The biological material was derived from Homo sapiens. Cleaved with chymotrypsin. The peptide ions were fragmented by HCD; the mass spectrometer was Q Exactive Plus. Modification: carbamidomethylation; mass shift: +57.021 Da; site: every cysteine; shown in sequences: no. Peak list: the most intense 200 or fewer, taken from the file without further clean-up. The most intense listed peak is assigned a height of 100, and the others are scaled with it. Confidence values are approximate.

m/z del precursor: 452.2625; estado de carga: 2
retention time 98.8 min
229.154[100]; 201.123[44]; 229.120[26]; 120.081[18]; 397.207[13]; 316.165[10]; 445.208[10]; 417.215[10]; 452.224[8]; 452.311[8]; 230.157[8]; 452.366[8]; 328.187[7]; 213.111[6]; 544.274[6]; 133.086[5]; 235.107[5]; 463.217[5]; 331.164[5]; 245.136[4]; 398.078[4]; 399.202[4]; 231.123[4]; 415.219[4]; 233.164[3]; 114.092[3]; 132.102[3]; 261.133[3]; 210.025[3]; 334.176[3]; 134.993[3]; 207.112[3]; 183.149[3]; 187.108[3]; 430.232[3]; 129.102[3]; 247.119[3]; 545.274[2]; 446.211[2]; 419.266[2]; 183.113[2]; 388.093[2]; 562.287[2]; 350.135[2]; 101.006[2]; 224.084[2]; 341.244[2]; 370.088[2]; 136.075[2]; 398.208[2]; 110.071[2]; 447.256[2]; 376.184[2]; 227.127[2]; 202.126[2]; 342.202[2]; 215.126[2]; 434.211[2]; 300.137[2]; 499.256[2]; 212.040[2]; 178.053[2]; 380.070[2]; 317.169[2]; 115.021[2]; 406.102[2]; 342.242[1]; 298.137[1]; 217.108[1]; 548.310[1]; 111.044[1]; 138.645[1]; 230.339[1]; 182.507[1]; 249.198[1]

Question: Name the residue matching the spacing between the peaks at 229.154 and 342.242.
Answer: Observed 113.088, residue mass 113.084, matched to leucine or isoleucine (L/I).

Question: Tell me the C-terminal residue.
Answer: That is leucine or isoleucine (L/I).

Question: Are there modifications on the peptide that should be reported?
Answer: No, there is none to report.

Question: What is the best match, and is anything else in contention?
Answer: DLVSFIPL
Certainty: 98%
Other contenders: -

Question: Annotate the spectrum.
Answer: 114.09: y1-H2O; 120.08: immonium F; 132.10: y1; 187.11: internal-VS; 201.12: a2; 202.13: a2 13C; 207.11: internal-SF-CO; 229.12: b2; 229.15: y2; 230.16: y2 13C; 235.11: internal-SF; 316.17: internal-VSF-H2O; 317.17: internal-VSF-H2O 13C; 328.19: b3; 334.18: internal-VSF; 342.24: y3; 397.21: b4-H2O; 398.21: b4-H2O 13C; 415.22: b4; 544.27: b5-H2O; 545.27: b5-H2O 13C; 562.29: b5

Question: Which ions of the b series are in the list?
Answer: b2, b3, b4 and b5.

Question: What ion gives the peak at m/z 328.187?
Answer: The ion at m/z 328.187 is b3, corresponding to the first 3 residues (DLV), charge 1+.

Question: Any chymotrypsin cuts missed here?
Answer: 2, located after L2 and F5.

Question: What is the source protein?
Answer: Protein VAC14 homolog (VAC14, Q08AM6), residues 172 to 179.